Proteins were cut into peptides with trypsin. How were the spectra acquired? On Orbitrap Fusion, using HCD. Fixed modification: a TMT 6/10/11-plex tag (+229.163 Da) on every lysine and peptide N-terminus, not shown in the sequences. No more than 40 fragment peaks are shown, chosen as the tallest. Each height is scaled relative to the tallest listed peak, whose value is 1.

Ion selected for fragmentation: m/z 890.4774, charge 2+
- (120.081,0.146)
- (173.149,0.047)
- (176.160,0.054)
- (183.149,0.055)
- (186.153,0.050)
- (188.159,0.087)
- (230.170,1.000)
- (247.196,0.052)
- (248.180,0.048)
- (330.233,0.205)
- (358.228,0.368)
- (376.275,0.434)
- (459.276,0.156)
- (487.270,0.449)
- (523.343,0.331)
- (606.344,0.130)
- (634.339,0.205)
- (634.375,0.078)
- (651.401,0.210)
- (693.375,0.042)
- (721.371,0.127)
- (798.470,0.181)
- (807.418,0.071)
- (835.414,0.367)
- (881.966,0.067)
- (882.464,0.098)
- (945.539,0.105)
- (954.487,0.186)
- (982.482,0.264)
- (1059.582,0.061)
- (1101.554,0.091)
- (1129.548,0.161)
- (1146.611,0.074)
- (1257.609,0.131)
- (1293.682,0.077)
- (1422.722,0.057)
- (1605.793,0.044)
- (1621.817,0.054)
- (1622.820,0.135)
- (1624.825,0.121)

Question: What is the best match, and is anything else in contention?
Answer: QEFSNFFQFK (confidence 99%)

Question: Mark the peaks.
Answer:
ion	m/z
Imm-F	120.081
whole tag	230.170
a1	330.233
b1	358.228
y1	376.275
a2	459.276
b2	487.270
y2	523.343
a3	606.344
b3	634.339
y3-NH3	634.375
y3	651.401
a4	693.375
b4	721.371
y4	798.470
a5	807.418
b5	835.414
precursor-NH3²⁺	881.966
precursor-NH3²⁺ M+1	882.464
y5	945.539
a6	954.487
b6	982.482
y6	1059.582
a7	1101.554
b7	1129.548
y7	1146.611
b8	1257.609
y8	1293.682
y9	1422.722